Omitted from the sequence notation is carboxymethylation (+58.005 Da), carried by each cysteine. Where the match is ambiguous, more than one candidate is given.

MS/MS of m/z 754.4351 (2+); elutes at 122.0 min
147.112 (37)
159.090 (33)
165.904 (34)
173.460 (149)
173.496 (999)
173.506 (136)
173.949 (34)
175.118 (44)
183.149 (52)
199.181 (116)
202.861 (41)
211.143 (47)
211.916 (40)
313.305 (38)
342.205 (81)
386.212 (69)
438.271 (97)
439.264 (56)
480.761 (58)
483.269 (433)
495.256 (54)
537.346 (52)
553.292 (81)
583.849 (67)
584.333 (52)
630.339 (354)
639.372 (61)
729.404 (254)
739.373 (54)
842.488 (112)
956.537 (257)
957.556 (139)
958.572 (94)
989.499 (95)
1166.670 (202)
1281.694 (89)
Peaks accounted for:
ion	m/z
y1	175.118
y4	386.212
y5	483.269
y6	630.339
y7	729.404
y8	842.488
y9	956.537
y11	1166.670
y11^2	583.849
y12	1281.694
b3	342.205
a2	199.181
int. PI-CO	183.149
int. PI	211.143
int. PINL	438.271
Assignment: LLDPINLVFPPGGR
Estimated confidence: 99%
Elemental formula: C71H114N18O18
Monoisotopic mass: 1506.8558 Da
Precursor mass error: -0.1 ppm
Cleavages seen: 9 of 13
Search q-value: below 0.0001
Stretches of unproven order: P4-I5, P11-G13

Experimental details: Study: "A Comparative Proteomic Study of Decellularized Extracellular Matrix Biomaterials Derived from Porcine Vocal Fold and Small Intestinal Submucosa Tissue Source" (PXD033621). Taxon: Sus scrofa. Conditions of this sample: material: vocal fold; treatment: decellularized. The protein sample was treated with trypsin for digestion. The instrument used was Orbitrap Fusion.